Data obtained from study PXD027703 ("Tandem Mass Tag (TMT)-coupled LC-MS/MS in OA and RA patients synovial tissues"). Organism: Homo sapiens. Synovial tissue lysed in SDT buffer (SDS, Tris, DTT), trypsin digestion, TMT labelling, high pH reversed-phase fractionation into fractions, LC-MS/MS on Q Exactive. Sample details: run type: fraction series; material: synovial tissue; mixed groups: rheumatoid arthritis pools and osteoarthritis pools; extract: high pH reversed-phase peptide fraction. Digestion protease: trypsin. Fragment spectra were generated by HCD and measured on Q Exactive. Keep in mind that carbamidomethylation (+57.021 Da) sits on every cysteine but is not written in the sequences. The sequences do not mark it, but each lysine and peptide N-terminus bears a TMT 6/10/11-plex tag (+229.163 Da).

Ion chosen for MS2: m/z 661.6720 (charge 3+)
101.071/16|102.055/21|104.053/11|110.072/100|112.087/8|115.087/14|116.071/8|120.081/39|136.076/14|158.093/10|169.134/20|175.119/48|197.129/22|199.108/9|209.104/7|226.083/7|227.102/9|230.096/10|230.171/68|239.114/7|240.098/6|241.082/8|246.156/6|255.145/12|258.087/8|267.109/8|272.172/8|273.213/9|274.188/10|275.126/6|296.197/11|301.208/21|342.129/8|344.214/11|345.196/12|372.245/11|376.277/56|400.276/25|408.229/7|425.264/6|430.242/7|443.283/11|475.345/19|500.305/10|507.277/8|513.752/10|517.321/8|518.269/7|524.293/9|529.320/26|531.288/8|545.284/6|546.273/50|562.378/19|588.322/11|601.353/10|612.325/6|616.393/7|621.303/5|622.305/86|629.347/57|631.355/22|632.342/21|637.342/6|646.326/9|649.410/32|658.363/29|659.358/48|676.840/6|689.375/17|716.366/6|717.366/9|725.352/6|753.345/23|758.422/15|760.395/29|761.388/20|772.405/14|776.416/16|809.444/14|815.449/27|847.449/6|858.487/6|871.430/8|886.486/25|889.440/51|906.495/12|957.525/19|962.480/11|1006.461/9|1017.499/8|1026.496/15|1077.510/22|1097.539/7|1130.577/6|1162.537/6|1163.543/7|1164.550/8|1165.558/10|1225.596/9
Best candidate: AAAGEFADDPCSSVK
Chance of being right: 0.99
Mods: only the fixed ones
Molecular formula: C79[13C]8H137N19[15N]2O29S
Calculated mass: 1981.9821 Da
Share of listed intensity explained: 27%
Protein match: Catenin alpha-1 (CTNNA1, P35221)
Position in protein: 106-120
Species: Homo sapiens
Residues whose order the peaks leave open: none
Assigned peaks: 102.06 -> imm. E, 120.08 -> imm. F, 230.17 -> tag ion, 273.21 -> a1, 301.21 -> b1, 372.25 -> b2, 376.28 -> y1, 443.28 -> b3, 475.35 -> y2, 500.31 -> b4, 562.38 -> y3, 601.35 -> a5, 629.35 -> b5, 649.41 -> y4, 776.42 -> b6, 809.44 -> y5, 847.45 -> b7, 906.50 -> y6, 962.48 -> b8, 1077.51 -> b9